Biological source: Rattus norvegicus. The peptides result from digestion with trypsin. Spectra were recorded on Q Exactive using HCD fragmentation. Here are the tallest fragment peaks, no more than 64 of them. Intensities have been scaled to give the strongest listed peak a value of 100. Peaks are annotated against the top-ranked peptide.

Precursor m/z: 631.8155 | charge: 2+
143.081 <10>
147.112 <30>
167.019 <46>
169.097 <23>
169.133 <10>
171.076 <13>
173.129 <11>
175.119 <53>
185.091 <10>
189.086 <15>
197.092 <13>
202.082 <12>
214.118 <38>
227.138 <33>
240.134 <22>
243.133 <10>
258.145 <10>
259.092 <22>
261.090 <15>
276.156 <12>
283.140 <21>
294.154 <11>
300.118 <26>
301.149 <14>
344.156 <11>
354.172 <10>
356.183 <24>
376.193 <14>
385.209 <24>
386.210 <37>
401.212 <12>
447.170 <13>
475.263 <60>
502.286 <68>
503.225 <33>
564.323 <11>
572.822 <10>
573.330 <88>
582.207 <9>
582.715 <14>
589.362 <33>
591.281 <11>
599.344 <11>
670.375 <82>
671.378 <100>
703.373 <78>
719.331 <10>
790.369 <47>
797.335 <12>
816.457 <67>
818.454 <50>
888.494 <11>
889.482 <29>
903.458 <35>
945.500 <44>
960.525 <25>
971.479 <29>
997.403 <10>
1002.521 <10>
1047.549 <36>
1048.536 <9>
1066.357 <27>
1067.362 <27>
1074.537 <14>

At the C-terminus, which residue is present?
Arginine (R).

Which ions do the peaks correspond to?
175.12 -> y1+ | 376.19 -> y3+ | 475.26 -> y4+ | 703.37 -> y6+ | 816.46 -> y7+ | 945.50 -> y8+ | 1074.54 -> y9+ | 189.09 -> b2+ | 447.17 -> b4+ | 171.08 -> b2-H2O+ | 300.12 -> b3-H2O+ | 283.14 -> int. VNS-H2O | 301.15 -> int. VNS

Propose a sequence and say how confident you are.
  STEELEVVNSR (99%)

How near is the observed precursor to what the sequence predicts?
Error +1.1 ppm vs. calculated m/z 631.8148.

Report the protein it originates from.
Pericentrin (Pcnt, A0ABK0LT86), residues 1370 to 1380.

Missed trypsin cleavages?
There are none.

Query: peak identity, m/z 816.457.
The ion y7+ gives the peak at m/z 816.457; it corresponds to the last 7 residues (LEVVNSR), charge 1+.